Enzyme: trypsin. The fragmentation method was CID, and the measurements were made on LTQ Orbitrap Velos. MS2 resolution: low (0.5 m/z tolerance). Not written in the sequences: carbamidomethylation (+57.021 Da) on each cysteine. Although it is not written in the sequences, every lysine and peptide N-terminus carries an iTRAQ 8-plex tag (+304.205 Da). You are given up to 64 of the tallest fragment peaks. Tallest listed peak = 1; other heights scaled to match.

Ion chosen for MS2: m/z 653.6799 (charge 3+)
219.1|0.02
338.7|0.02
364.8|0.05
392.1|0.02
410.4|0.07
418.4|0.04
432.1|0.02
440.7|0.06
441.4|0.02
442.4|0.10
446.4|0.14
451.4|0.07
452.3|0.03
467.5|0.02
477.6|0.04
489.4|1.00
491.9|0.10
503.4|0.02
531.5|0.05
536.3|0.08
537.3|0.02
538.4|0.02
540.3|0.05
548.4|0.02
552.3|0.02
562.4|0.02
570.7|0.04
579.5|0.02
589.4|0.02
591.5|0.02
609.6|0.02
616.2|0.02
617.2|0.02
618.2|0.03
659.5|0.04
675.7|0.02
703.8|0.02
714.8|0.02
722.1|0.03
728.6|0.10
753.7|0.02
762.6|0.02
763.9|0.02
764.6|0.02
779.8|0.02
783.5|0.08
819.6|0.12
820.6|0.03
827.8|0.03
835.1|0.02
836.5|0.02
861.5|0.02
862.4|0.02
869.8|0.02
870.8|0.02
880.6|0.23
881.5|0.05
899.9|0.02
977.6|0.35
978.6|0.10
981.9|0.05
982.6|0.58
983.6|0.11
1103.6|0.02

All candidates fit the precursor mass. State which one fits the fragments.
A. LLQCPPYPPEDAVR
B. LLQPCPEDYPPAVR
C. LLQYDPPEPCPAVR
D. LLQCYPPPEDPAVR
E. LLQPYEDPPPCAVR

LLQCYPPPEDPAVR, option D.

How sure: 0.99
Fragment assignments: y4 at 442.4, y7 at 783.5, y8 at 880.6, y9 at 977.6, y9^2 at 489.4, b1 at 418.4, b2 at 531.5, b3 at 659.5, b4 at 819.6, b5 at 982.6, b5^2 at 491.9, b4 M+1 at 820.6, y8 M+1 at 881.5, y9 M+1 at 978.6, b5 M+1 at 983.6